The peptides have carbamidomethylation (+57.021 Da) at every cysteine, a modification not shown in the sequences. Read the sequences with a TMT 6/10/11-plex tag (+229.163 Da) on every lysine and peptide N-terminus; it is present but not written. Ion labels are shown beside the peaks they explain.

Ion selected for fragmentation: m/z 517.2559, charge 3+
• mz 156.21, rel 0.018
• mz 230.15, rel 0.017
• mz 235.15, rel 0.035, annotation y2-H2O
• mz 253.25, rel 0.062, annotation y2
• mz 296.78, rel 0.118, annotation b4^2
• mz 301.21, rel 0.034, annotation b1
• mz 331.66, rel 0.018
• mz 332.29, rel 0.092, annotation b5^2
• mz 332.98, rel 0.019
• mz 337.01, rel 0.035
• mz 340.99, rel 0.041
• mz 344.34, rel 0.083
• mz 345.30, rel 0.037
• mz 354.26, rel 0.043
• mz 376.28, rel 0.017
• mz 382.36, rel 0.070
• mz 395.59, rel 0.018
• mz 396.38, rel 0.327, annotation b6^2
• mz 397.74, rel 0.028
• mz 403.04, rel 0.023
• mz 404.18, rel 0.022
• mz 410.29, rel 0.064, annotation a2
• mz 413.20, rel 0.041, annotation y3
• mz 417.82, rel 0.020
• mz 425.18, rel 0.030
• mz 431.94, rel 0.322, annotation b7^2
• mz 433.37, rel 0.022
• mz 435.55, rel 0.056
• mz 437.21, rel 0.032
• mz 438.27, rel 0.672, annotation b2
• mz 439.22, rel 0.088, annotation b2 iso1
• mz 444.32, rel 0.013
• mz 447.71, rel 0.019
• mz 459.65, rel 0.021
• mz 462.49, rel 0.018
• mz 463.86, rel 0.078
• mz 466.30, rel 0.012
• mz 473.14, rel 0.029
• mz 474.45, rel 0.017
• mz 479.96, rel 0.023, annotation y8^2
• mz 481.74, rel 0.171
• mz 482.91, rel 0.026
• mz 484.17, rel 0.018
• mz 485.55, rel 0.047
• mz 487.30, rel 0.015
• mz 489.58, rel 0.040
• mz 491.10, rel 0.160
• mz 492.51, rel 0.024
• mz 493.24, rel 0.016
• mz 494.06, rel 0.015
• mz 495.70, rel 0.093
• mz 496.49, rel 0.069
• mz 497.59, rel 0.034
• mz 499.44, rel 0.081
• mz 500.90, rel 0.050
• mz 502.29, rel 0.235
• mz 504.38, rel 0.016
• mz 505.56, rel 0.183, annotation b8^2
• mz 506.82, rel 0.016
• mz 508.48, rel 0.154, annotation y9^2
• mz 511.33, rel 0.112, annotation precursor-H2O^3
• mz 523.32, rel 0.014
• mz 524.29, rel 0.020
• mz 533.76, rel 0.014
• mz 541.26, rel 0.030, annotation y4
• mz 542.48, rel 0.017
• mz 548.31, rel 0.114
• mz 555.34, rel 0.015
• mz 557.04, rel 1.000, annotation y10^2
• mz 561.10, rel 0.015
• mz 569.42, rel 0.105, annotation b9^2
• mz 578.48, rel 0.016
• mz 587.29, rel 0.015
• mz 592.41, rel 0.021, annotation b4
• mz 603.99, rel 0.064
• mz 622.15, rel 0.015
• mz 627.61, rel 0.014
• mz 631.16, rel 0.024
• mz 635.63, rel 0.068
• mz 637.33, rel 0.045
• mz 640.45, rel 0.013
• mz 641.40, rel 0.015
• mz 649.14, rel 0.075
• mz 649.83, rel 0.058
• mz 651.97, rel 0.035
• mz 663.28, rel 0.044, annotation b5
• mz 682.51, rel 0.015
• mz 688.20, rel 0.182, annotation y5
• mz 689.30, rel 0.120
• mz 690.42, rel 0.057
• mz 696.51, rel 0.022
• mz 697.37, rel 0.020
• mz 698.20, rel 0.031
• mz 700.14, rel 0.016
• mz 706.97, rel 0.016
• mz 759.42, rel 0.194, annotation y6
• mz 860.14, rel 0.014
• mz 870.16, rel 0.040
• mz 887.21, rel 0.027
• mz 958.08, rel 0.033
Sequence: AHPGAQAFQCPH - 99%
Monoisotopic mass: 1548.7459 Da | Mass error: -0.0 ppm | Matched intensity: 56% | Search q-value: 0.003 | From protein: Zinc finger protein 219 (ZNF219, Q9P2Y4) | Observed mass: 1548.746 Da

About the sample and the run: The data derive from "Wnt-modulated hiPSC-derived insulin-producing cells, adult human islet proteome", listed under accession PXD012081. In terms of species, the sample is from Homo sapiens. The sample: run type: fraction series; material: hiPSC-derived pancreatic endocrine cells and adult pancreatic islets (mixed in TMT pool); extract: basic pH reversed-phase peptide fraction. The proteins had been digested by trypsin. Instrument used: Orbitrap Fusion. Fragmentation used: CID. Low-resolution MS/MS; allow 0.5 m/z on fragment masses.